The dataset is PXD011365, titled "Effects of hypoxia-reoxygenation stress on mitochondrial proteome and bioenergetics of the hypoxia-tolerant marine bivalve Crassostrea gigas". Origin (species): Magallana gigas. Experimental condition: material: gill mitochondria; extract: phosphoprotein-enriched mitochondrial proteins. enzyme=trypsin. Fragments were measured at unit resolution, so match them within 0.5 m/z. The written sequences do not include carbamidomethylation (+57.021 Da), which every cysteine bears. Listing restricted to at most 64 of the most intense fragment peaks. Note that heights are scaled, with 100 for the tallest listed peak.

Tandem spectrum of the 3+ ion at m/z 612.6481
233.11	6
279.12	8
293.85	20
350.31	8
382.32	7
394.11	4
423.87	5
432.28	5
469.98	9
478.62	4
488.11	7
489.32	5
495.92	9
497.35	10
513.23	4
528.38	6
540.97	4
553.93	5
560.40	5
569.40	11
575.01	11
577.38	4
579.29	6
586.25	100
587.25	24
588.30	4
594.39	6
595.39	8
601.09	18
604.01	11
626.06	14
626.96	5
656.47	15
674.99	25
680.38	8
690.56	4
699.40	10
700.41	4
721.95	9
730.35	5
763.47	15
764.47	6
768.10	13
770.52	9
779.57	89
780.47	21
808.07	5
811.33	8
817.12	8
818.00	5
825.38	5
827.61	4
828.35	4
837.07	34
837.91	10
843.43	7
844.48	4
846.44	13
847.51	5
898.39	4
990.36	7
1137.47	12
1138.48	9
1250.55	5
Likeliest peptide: SDVSVNQLFFLPEQGR
Estimated confidence: 0.99
Other possibilities: none close
Calculated monoisotopic mass: 1834.9214 Da; Precursor error: +0.6 ppm; Explained intensity: 46%; Bonds covered: 7 of 15; Measured neutral mass: 1834.922 Da
Explained peaks:
586.25: y5
293.85: y5^2+
699.40: y6
350.31: y6^2+
846.44: y7
423.87: y7^2+
497.35: y8^2+
553.93: y9^2+
674.99: y11^2+
768.10: y13^2+
730.35: b7
843.43: b8
990.36: b9
495.92: b9^2+
1137.47: b10
569.40: b10^2+
1250.55: b11
626.06: b11^2+
828.35: y7-H2O
825.38: b8-H2O
560.40: b10-H2O^2+
587.25: y5 isotope
700.41: y6 isotope
844.48: b8 isotope
847.51: y7 isotope
1138.48: b10 isotope